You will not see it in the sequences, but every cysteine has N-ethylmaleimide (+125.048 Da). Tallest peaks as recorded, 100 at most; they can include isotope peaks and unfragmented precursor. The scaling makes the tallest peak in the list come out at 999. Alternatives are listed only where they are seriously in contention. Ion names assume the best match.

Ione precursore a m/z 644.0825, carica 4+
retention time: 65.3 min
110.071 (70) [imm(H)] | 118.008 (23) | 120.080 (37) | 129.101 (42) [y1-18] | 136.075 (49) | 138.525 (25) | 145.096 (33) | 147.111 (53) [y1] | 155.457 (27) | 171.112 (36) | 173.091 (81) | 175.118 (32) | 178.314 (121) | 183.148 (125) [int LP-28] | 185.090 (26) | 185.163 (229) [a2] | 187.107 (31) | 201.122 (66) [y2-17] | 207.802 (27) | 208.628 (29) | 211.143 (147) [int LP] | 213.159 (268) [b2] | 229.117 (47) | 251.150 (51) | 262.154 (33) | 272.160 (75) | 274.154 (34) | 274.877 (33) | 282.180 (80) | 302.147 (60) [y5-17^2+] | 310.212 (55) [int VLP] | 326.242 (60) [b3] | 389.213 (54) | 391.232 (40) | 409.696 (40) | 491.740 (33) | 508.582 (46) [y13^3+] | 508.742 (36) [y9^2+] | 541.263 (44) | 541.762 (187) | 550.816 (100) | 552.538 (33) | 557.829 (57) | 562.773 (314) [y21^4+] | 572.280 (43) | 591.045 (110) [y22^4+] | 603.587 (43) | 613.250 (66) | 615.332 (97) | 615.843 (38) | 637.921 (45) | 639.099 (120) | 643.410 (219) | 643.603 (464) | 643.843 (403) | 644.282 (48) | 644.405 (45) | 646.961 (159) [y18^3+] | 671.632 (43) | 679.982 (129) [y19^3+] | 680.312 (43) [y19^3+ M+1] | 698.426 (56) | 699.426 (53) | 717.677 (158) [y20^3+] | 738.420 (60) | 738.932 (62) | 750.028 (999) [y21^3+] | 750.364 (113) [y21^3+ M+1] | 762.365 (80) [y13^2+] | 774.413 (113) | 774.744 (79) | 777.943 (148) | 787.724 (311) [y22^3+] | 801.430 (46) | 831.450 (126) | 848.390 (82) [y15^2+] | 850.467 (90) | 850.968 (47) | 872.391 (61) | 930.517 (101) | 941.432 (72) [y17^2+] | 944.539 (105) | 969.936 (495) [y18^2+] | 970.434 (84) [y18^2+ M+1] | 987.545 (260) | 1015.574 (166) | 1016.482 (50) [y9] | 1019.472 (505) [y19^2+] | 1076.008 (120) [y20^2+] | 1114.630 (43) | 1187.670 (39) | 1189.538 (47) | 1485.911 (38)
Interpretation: LVLPLVGGEGDVHRDPNANEWSAK (prob. 90%)
Elemental formula: C113H177N33O36 | Mass error: -1.0 ppm | Precursor neutral mass: 2572.301 Da | Residues whose order the peaks leave open: L1-V2, G8-E9, G10-D11, V12-D15, P16-A23

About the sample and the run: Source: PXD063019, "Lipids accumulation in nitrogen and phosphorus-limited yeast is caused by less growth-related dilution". Organisms in this study: Yarrowia lipolytica and Rhodotorula toruloides. Experimental condition: strain: IFO0880; material: cells; method: label-free data-dependent acquisition, Orbitrap Fusion Lumos. Protease: trypsin. Ions fragmented via HCD.